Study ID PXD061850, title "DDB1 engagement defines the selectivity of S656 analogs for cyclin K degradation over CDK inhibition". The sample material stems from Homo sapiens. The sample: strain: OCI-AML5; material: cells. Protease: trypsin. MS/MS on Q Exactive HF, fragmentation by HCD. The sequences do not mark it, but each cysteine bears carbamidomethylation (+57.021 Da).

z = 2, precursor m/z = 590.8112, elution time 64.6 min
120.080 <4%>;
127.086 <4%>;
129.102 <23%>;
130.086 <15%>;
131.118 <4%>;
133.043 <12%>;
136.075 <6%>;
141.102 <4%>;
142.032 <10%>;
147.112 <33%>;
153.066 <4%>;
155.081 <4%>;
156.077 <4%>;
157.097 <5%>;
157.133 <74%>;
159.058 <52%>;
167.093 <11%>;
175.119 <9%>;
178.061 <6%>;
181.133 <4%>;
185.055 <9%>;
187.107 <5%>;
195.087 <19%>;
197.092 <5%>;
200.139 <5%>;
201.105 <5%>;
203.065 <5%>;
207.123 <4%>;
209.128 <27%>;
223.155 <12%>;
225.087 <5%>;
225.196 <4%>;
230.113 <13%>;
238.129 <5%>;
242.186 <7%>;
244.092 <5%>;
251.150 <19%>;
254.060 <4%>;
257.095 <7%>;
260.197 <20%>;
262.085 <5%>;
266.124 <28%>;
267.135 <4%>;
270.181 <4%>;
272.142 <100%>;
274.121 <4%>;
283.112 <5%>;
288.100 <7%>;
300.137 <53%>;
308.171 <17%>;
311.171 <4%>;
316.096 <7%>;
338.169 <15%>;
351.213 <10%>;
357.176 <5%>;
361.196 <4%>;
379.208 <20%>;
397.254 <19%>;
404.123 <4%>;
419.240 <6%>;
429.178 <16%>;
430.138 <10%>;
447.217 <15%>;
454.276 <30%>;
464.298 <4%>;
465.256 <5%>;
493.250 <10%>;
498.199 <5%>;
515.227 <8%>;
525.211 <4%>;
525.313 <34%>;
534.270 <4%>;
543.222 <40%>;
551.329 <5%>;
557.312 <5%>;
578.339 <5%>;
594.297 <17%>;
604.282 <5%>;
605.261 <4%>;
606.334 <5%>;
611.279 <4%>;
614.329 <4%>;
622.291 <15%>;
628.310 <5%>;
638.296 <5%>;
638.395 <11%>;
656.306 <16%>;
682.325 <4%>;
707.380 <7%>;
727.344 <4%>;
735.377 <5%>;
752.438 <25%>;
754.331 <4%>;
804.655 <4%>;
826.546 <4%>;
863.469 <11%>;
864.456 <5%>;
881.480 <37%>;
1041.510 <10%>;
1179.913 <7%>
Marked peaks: 129.102: y1-H2O, 130.086: y1-NH3, 133.043: immonium C(cam), 147.112: y1, 167.093: internal-GH-CO, 195.087: internal-GH, 223.155: internal-HL-CO, 242.186: y2-H2O, 244.092: internal-EN, 251.150: internal-HL, 260.197: y2, 266.124: internal-AGH, 272.142: a2, 300.137: b2, 308.171: internal-GHL, 357.176: internal-ENI, 379.208: internal-IAGH, 397.254: y3, 404.123: internal-CEN, 429.178: b3, 454.276: y4, 515.227: a4, 525.211: b4-H2O, 525.313: y5, 543.222: b4, 628.310: a5, 638.296: b5-H2O, 638.395: y6, 656.306: b5, 727.344: b6, 752.438: y7, 863.469: y8-H2O, 864.456: y8-NH3, 881.480: y8, 1041.510: y9
Ranking:
- [+26.0157]-LCENIAGHLK, probability 0.85
- other, probability 0.15
Modifications: an acetaldehyde adduct on the N-terminus | Theoretical neutral mass: 1179.6070 Da | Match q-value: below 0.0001 | Neutral mass: 1179.608 Da | Order taken from the database: none